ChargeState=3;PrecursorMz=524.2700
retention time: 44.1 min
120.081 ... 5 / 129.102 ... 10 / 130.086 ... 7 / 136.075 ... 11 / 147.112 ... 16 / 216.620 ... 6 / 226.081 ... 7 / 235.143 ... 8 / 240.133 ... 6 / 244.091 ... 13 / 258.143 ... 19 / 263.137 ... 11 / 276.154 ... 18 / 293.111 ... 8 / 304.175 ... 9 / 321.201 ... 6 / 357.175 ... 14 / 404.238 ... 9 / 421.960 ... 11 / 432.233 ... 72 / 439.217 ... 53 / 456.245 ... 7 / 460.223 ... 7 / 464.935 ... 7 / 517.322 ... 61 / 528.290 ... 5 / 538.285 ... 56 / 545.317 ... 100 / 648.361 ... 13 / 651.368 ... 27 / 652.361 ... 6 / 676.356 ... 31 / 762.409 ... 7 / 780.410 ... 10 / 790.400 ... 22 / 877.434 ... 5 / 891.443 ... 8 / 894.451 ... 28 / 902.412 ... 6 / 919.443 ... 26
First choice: RFQIMNEIVYEK at M+1
Reliability: fairly confident
Next best: none close
Mods: none | Elemental formula: C71H112N18O20S | Protein's organism: Homo sapiens | Neutral mass: 1569.788 Da (M+1 peak) | Residues the ladder does not order: R1-F2
Peak labels: 120.081: imm(F); 129.102: y1-H2O; 130.086: y1-NH3; 136.075: imm(Y); 147.112: y1; 216.620: b3 2+; 226.081: NE-H2O internal; 235.143: VY-CO internal; 244.091: NE internal; 258.143: y2-H2O; 263.137: VY internal; 276.154: y2; 293.111: YE internal; 304.175: b2; 357.175: NEI internal; 404.238: a3; 432.233: b3; 439.217: y3; 456.245: NEIV internal; 460.223: b7 2+; 517.322: a4; 528.290: b4-NH3; 538.285: y4; 545.317: b4; 648.361: a5; 651.368: y5; 676.356: b5; 762.409: a6; 780.410: y6; 790.400: b6; 877.434: y7-NH3; 891.443: a7; 894.451: y7; 902.412: b7-NH3; 919.443: b7

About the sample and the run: Species sampled: Homo sapiens. Proteolysis: trypsin. The peptide ions were fragmented by HCD.